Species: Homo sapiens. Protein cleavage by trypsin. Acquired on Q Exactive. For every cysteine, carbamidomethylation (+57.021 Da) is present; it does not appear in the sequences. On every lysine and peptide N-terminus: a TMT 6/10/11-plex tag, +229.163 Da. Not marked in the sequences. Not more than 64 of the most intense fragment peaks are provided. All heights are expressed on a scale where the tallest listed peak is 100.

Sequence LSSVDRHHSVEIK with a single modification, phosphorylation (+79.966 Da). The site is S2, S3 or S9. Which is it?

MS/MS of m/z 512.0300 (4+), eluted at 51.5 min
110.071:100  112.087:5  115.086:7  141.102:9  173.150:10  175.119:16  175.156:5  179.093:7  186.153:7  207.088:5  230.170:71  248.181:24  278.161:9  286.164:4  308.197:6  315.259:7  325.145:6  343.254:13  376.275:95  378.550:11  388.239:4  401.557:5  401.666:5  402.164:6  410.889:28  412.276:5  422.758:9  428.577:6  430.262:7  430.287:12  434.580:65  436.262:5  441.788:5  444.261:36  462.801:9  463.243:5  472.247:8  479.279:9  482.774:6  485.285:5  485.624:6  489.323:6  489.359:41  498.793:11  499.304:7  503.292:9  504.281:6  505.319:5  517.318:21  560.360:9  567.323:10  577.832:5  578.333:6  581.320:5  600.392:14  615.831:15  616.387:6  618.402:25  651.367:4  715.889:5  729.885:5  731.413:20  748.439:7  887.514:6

The modification is located at S9, i.e. LSSVDRHHS[Phospho]VEIK. Agreement with b6++ at 444.261, b3 at 517.318 and b5 at 731.413 is found for S9 but not for S3. Ion(s) b6++ at 444.261, b3 at 517.318 and b5 at 731.413: match for S9, no match for S2.

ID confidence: very high
Annotation:
immonium H: 110.071
immonium R-NH3: 112.087
intact tag: 230.170
a1: 315.259
b1: 343.254
y1: 376.275
b2-H2O: 412.276
b2: 430.287
b6++: 444.261
a3: 489.323
y2: 489.359
b3-H2O: 499.304
b7-NH3++: 504.281
b3: 517.318
b8++: 581.320
y3-H2O: 600.392
b9-H3PO4++: 615.831
b4: 616.387
y3: 618.402
b11-H3PO4++: 729.885
b5: 731.413
b6: 887.514